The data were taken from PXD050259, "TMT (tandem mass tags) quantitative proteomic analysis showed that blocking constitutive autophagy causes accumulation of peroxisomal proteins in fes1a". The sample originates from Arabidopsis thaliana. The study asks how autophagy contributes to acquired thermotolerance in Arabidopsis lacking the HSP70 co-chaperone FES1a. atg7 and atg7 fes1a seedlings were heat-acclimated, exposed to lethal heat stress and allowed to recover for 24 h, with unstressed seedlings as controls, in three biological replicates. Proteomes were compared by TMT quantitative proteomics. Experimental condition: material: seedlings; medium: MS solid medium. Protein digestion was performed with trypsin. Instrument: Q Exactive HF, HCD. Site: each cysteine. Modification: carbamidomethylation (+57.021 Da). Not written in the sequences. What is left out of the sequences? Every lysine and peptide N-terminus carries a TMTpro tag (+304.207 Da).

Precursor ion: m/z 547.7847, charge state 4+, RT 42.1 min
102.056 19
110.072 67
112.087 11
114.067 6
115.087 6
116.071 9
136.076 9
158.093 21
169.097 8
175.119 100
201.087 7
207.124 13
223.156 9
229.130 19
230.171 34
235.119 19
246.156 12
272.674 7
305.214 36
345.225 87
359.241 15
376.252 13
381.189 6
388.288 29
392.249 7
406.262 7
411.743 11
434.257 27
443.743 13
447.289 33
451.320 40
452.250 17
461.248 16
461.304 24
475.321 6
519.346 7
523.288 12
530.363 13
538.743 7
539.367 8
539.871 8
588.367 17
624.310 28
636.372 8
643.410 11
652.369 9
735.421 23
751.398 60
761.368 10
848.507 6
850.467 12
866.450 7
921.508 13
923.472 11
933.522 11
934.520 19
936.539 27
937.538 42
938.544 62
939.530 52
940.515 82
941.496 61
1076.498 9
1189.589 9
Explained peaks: 175.119 y1, 246.156 y2, 461.248 y4, 624.310 y5, 761.368 y6, 381.189 y6^2, 538.743 y9^2, 452.250 b1, 652.369 b3, 443.743 b5^2, 158.093 y1-NH3, 229.130 y2-NH3, 588.367 b3-CH4SO, 102.056 imm E, 110.072 imm H, 112.087 imm R-NH3, 136.076 imm Y, 305.214 intact tag
Putative peptide: M[+15.9949]LSPHILGEEHYNTAR, probability 99%
PTMs: oxidation on M1; Elemental formula: C89[13C]7H151N25[15N]2O29S; Theoretical neutral mass: 2187.1067 Da; Precursor error: +1.4 ppm; Bonds covered: 9 of 15; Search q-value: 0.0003; Neutral mass: 2187.110 Da